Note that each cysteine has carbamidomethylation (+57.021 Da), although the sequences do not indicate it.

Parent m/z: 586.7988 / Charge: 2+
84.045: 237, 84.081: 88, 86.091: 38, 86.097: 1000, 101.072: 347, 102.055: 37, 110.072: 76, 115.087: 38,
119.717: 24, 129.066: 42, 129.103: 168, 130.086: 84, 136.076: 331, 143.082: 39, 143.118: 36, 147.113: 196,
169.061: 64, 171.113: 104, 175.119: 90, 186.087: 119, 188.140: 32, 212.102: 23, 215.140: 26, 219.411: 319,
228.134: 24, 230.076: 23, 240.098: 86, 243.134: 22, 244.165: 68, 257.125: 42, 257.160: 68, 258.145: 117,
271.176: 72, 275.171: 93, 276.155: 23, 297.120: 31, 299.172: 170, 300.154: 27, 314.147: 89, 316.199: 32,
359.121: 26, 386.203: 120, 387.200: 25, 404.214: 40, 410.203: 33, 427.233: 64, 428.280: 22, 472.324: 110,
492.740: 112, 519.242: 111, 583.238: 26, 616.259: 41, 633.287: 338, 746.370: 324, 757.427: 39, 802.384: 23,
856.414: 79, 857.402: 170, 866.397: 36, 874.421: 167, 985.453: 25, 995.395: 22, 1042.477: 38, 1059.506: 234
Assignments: 84.05 Imm-E-H2O, 84.08 Imm-K-NH3, 86.10 Imm-L/I, 101.07 Imm-Q, 102.06 Imm-E, 129.10 y1-H2O, 130.09 y1-NH3, 143.12 a2, 147.11 y1, 171.11 b2, 186.09 int(GQ), 228.13 int(LN), 230.08 int(ND), 257.13 int(QQ), 257.16 y2-H2O, 258.15 y2-NH3, 271.18 a3, 275.17 y2, 299.17 b3, 314.15 int(GQQ), 359.12 int(NDE), 386.20 y3-H2O, 404.21 y3, 410.20 b4-NH3, 427.23 b4, 492.74 y8-H2O^2, 519.24 y4, 616.26 y5-NH3, 633.29 y5, 746.37 y6, 856.41 y7-H2O, 857.40 y7-NH3, 874.42 y7, 985.45 y8-NH3, 1042.48 y9-NH3, 1059.51 y9
Putative peptide: IGQQLNDEQK (very strong, 99%)
Monoisotopic mass: 1171.5833 Da | Intensity explained: 74% | Cleavages seen: 9 of 9 | Taxon: Drosophila melanogaster | Neutral mass: 1171.583 Da | Residues whose order the peaks leave open: none

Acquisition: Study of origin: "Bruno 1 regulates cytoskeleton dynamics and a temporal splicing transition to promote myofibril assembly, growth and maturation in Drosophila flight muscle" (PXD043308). Derived from Drosophila melanogaster. Experimental condition: material: flight muscle. Digestion of the proteins employed trypsin. MS instrument: Q Exactive HF | fragmentation: HCD.